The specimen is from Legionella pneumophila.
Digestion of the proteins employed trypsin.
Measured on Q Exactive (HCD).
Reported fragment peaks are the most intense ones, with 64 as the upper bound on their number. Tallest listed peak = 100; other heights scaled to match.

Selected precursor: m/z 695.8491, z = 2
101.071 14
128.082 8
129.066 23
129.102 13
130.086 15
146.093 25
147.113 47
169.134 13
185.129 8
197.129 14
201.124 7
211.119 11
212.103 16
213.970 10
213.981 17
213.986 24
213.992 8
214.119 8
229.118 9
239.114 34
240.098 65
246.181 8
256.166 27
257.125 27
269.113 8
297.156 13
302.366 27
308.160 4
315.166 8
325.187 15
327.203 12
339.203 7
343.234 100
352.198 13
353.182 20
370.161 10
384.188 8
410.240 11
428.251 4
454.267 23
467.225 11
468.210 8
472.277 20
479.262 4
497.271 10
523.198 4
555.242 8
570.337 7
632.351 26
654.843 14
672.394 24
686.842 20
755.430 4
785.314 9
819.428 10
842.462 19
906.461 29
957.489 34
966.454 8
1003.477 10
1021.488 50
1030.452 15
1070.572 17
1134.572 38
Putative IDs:
#1 QQLDSM(+15.99)TVEPVK 50%
#2 QQIDSM(+15.99)TVEPVK 50%
The sequence fits with Ile and with Leu.
Observed mass: 1389.684 Da
Assigned peaks (top candidate):
* 147.11 = y1
* 246.18 = y2
* 343.23 = y3
* 472.28 = y4
* 672.39 = y6
* 819.43 = y7
* 906.46 = y8
* 1021.49 = y9
* 1134.57 = y10
* 257.13 = b2
* 129.10 = y1-18
* 130.09 = y1-17
* 454.27 = y4-18
* 755.43 = y7-64
* 842.46 = y8-64
* 957.49 = y9-64
* 1003.48 = y9-18
* 1070.57 = y10-64
* 239.11 = b2-18
* 240.10 = b2-17
* 352.20 = b3-18
* 353.18 = b3-17
* 467.23 = b4-18
* 468.21 = b4-17
* 555.24 = b5-17
* 1030.45 = b9-18
* 101.07 = a1
* 686.84 = p-18(2+)
* 169.13 = int PV-28
* 197.13 = int PV
* 201.12 = int TV
* 229.12 = int LD